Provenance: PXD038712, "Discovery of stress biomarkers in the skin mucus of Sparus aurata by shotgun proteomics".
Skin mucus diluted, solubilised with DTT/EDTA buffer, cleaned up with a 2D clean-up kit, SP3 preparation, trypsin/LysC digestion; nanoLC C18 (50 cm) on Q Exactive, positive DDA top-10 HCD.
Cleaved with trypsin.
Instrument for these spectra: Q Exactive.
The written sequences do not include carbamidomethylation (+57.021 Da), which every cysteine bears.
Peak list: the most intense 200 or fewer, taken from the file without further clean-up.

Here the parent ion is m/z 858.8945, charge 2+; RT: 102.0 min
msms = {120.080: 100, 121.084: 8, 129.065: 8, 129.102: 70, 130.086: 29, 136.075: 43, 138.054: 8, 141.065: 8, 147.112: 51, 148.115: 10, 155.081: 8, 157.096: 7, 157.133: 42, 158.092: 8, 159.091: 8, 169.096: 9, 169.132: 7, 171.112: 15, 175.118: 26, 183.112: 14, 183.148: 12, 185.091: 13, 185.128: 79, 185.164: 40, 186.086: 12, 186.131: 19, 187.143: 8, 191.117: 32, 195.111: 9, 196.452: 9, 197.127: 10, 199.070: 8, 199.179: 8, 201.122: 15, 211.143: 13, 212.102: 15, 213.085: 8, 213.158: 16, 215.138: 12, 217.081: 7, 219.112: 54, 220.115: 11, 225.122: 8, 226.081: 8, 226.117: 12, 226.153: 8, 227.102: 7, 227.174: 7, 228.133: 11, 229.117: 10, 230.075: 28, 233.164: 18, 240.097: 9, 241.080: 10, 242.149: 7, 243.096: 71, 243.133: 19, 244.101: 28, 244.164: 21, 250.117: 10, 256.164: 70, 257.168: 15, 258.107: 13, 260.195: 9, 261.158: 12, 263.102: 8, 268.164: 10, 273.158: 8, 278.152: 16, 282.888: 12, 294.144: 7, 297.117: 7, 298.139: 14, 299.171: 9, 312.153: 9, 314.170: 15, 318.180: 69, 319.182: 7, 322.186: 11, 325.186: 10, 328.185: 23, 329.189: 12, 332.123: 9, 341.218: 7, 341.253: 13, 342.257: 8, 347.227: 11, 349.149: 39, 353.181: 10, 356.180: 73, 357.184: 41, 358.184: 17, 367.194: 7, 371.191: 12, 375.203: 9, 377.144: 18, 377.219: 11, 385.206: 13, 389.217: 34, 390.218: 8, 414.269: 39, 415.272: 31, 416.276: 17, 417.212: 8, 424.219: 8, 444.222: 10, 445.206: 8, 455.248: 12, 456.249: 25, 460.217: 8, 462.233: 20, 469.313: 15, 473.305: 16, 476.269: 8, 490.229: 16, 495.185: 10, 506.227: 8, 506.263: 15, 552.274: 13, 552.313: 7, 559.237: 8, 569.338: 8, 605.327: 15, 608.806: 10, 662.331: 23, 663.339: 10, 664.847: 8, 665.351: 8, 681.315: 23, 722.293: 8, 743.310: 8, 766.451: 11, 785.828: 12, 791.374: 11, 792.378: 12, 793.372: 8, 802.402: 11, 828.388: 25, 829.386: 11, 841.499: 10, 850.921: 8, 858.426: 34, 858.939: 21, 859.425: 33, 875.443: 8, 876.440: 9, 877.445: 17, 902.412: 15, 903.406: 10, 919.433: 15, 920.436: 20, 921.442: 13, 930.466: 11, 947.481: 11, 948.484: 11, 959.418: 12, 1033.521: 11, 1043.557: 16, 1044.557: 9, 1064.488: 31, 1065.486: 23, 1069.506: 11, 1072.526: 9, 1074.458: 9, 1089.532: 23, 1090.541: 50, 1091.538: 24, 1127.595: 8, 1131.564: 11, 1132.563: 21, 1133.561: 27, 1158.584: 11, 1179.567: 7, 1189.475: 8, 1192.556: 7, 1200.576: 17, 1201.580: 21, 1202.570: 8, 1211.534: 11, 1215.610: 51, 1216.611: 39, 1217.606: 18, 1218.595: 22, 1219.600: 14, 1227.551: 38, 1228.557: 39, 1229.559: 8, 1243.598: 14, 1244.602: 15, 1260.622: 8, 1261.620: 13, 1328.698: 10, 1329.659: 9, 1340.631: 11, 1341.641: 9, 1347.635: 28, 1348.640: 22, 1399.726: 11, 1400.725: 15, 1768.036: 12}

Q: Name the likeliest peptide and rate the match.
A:
  GGDFLYSDQEVEVMK (confidence 0.99)

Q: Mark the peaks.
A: 120.08 immonium F, 121.08 immonium F M+1, 129.10 y1-18, 130.09 y1-17, 136.08 immonium Y, 147.11 y1, 148.12 y1 M+1, 230.08 b3, 278.15 y2, 349.15 a4, 377.14 b4, 377.22 y3, 462.23 a5, 490.23 b5, 506.26 y4, 605.33 y5, 1064.49 y9, 1065.49 y9 M+1, 1211.53 b11, 1227.55 y10, 1228.56 y10 M+1, 1229.56 y10 M+2, 1340.63 y11, 1341.64 y11 M+1
Probably mixed in: LAALEQGIQEGEESLK, charge 2, m/z 857.95; its peaks: 185.13 b2, 256.16 b3, 260.20 y2, 347.23 y3, 476.27 y4, 662.33 y6, 791.37 y7, 919.43 y8, 1089.53 y10